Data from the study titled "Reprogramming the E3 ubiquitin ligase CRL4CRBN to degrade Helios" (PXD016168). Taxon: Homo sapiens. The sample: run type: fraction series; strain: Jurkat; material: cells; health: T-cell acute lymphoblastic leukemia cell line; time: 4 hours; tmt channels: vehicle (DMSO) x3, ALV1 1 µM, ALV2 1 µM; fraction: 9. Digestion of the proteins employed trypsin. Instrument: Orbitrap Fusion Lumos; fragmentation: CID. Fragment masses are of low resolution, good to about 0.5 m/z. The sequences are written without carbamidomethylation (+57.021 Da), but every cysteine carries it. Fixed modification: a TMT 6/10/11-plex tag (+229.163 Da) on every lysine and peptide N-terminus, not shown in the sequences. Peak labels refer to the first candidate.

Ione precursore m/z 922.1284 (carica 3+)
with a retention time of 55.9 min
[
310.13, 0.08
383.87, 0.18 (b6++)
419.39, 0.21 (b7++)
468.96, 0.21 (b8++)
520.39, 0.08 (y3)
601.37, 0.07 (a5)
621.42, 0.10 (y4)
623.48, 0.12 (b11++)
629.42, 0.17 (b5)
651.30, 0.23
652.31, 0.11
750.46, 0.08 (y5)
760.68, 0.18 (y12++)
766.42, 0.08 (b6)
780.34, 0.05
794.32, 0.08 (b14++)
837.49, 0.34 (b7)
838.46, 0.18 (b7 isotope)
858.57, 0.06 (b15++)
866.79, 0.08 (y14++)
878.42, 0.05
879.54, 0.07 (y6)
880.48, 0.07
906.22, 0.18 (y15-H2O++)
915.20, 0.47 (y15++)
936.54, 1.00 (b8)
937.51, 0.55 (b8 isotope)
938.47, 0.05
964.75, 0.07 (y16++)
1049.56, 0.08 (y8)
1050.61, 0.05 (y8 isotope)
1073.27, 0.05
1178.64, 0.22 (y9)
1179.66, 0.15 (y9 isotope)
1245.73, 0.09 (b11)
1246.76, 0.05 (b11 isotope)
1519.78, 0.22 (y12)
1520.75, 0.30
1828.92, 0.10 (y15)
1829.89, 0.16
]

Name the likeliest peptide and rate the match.
EGGGVHAVPPDPEDEGLEETGSK
Assignment confidence: confident